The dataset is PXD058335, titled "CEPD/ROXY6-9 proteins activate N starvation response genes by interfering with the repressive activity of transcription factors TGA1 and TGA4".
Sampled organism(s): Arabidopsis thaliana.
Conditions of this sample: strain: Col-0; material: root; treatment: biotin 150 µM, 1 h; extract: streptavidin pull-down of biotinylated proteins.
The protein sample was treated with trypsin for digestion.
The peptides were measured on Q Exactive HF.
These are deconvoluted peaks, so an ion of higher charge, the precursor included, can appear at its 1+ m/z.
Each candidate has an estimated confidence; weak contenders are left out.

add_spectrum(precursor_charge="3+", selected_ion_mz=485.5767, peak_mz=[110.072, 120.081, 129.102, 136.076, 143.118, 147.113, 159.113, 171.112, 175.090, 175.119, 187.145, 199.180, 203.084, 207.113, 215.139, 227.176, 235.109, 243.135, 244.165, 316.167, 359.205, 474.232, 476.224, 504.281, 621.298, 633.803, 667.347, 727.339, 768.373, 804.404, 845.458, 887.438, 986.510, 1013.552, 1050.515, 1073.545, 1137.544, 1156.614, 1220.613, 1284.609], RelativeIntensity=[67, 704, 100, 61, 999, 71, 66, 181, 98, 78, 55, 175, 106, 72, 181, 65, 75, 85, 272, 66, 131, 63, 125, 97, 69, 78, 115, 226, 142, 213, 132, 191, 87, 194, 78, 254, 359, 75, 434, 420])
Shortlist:
1. GLFSVM(+15.99)HYLM(+15.99)PK - 99%
Modifications: oxidation on M6 and oxidation on M10; Calculated mass: 1453.7098 Da; Precursor error: -1.0 ppm; Bonds covered: 9 of 11; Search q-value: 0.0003; Measured neutral mass: 1453.708 Da
Fragment ions:
147.113 y1
244.165 y2
667.347 y5
804.404 y6
1050.515 y8
1137.544 y9
1284.609 y10
171.112 b2
504.281 b5
476.224 b8++
129.102 y1-H2O
887.438 y7-CH4SO
986.510 y8-CH4SO
1073.545 y9-CH4SO
1220.613 y10-CH4SO
633.803 y10-H2O++
143.118 a2
207.113 int FS-CO
235.109 int FS
110.072 imm(H)
120.081 imm(F)
136.076 imm(Y)